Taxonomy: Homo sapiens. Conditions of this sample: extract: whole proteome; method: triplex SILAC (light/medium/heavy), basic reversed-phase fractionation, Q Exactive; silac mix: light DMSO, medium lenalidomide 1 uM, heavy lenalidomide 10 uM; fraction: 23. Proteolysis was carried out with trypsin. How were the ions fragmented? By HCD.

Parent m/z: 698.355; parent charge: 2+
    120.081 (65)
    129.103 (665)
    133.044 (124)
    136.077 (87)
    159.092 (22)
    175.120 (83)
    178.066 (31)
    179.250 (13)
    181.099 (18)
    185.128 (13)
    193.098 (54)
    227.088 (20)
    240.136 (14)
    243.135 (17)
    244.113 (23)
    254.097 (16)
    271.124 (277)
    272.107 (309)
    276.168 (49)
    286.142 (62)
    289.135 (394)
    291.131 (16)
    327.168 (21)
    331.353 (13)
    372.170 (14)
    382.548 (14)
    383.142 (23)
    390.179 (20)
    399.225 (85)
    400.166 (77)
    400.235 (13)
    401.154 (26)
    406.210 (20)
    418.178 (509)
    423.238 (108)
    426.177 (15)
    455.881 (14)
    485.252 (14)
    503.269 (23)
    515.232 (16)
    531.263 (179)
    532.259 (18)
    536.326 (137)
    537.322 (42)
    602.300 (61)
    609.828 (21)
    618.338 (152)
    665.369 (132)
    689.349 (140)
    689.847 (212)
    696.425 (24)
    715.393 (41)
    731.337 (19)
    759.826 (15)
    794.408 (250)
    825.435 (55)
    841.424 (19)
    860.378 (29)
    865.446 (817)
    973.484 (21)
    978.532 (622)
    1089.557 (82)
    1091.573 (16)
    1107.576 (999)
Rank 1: C[Carbamidomethyl]KEIAEELFTR
Confidence in the match: near certain
Next best: none
Chemical formula: C60H98N16O20S; Source protein: AMP deaminase 2 (AMPD2, Q01433); Protein positions: 69-79; Species: Homo sapiens; Observed mass: 1394.695 Da; Order taken from the database: none
Peak identities:
    120.081 (65) (immonium F)
    129.103 (665) (unknown)
    133.044 (124) (a1)
    136.077 (87) (unknown)
    159.092 (22) (unknown)
    175.120 (83) (y1)
    178.066 (31) (unknown)
    179.250 (13) (unknown)
    181.099 (18) (unknown)
    185.128 (13) (internal-IA)
    193.098 (54) (unknown)
    227.088 (20) (unknown)
    240.136 (14) (unknown)
    243.135 (17) (internal-EI)
    244.113 (23) (unknown)
    254.097 (16) (unknown)
    271.124 (277) (b2-H2O)
    272.107 (309) (b2-NH3)
    276.168 (49) (y2)
    286.142 (62) (unknown)
    289.135 (394) (b2)
    291.131 (16) (unknown)
    327.168 (21) (unknown)
    331.353 (13) (unknown)
    372.170 (14) (unknown)
    382.548 (14) (unknown)
    383.142 (23) (unknown)
    390.179 (20) (a3)
    399.225 (85) (unknown)
    400.166 (77) (b3-H2O)
    400.235 (13) (unknown)
    401.154 (26) (b3-NH3)
    406.210 (20) (y3-NH3)
    418.178 (509) (b3)
    423.238 (108) (y3)
    426.177 (15) (unknown)
    455.881 (14) (unknown)
    485.252 (14) (unknown)
    503.269 (23) (a4)
    515.232 (16) (unknown)
    531.263 (179) (b4)
    532.259 (18) (unknown)
    536.326 (137) (y4)
    537.322 (42) (unknown)
    602.300 (61) (b5)
    609.828 (21) (y10-NH3++)
    618.338 (152) (y10++)
    665.369 (132) (y5)
    689.349 (140) (parent-H2O++)
    689.847 (212) (parent-NH3++)
    696.425 (24) (unknown)
    715.393 (41) (unknown)
    731.337 (19) (b6)
    759.826 (15) (unknown)
    794.408 (250) (y6)
    825.435 (55) (unknown)
    841.424 (19) (unknown)
    860.378 (29) (unknown)
    865.446 (817) (y7)
    973.484 (21) (unknown)
    978.532 (622) (y8)
    1089.557 (82) (y9-H2O)
    1091.573 (16) (unknown)
    1107.576 (999) (y9)